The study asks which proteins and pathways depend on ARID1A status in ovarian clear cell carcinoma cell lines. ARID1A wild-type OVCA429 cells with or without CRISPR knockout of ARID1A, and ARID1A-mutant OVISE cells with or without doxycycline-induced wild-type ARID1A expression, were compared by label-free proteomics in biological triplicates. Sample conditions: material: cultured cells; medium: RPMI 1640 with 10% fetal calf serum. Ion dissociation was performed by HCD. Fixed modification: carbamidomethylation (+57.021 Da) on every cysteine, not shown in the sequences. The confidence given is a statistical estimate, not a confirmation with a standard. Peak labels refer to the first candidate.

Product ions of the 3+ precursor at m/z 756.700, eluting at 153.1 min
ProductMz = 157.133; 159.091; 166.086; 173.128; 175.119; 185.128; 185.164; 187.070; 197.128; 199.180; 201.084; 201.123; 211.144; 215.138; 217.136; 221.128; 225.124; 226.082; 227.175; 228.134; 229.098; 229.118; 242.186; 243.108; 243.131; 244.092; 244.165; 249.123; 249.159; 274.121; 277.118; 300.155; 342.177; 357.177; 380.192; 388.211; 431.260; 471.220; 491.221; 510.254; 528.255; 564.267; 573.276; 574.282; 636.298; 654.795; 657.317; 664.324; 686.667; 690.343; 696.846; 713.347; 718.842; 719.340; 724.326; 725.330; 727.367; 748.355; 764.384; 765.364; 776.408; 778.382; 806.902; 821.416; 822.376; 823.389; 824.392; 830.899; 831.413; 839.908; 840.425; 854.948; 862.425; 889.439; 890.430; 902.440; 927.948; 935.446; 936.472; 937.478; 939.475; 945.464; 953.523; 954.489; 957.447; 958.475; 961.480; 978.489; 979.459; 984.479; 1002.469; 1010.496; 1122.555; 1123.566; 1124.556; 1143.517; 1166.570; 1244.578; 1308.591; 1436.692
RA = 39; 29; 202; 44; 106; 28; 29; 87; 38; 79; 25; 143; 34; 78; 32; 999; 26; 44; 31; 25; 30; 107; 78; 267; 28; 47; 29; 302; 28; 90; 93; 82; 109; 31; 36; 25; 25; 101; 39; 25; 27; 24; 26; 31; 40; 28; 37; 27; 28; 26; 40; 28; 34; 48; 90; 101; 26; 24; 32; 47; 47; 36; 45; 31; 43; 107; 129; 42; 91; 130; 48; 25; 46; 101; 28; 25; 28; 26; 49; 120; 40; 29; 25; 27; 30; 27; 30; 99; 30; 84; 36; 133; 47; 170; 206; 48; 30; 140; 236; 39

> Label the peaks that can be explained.
y1+ 166.09
y6+ 765.36
y7+ 822.38
y8+ 935.45
y11+ 1308.59
y11++ 654.80
y12+ 1436.69
y12++ 718.84
y14++ 839.91
y15++ 889.44
y17++ 1010.50
b2+ 249.12
b4+ 491.22
b6+ 719.34
b15++ 902.44
y2-H2O+ 277.12
y14-H2O++ 830.90
y14-NH3++ 831.41
b5-NH3+ 573.28
b17-H2O++ 978.49
a2+ 221.13
int LGE 300.16
int NQV 342.18
int QVE 357.18
int NQVE 471.22

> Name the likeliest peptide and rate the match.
{"TFNQVEIKPEM(ox)IGHYLGEF": 0.90}